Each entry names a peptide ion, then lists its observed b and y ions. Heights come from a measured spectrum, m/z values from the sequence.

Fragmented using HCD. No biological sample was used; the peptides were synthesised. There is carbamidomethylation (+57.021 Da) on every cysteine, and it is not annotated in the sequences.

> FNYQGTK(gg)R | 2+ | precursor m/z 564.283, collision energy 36
    m/z = 175.119 y = 16 ann = y1+
    m/z = 262.119 y = 59 ann = b2+
    m/z = 417.257 y = 5 ann = y2+
    m/z = 425.182 y = 10 ann = b3+
    m/z = 433.728 y = 3 ann = y6++
    m/z = 518.305 y = 13 ann = y3+
    m/z = 575.326 y = 100 ann = y4+
    m/z = 703.385 y = 57 ann = y5+
    m/z = 866.448 y = 75 ann = y6+
    m/z = 980.491 y = 15 ann = y7+

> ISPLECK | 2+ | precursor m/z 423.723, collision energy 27
    m/z = 147.113 y = 1 ann = y1+
    m/z = 201.123 y = 21 ann = b2+
    m/z = 307.143 y = 14 ann = y2+
    m/z = 323.665 y = 100 ann = y5++
    m/z = 367.181 y = 6 ann = y6++
    m/z = 436.186 y = 11 ann = y3+
    m/z = 549.270 y = 15 ann = y4+
    m/z = 646.323 y = 62 ann = y5+
    m/z = 733.355 y = 17 ann = y6+

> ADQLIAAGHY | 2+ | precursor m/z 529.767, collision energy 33
    m/z = 182.081 y = 33 ann = y1+
    m/z = 187.071 y = 29 ann = b2+
    m/z = 315.130 y = 87 ann = b3+
    m/z = 319.140 y = 41 ann = y2+
    m/z = 376.162 y = 36 ann = y3+
    m/z = 428.214 y = 36 ann = b4+
    m/z = 436.735 y = 1 ann = y8++
    m/z = 447.199 y = 41 ann = y4+
    m/z = 518.236 y = 100 ann = y5+
    m/z = 541.298 y = 4 ann = b5+
    m/z = 631.320 y = 83 ann = y6+
    m/z = 744.404 y = 37 ann = y7+
    m/z = 872.462 y = 9 ann = y8+
    m/z = 987.489 y = 1 ann = y9+

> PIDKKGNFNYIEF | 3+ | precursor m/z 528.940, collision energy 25
    m/z = 166.086 y = 100 ann = y1+
    m/z = 211.144 y = 11 ann = b2+
    m/z = 295.129 y = 11 ann = y2+
    m/z = 326.171 y = 7 ann = b3+
    m/z = 454.266 y = 1 ann = b4+
    m/z = 507.772 y = 8 ann = b9++
    m/z = 589.304 y = 76 ann = b10++
    m/z = 645.846 y = 56 ann = b11++
    m/z = 710.367 y = 57 ann = b12++
    m/z = 900.494 y = 1 ann = b8+
    m/z = 1177.600 y = 1 ann = b10+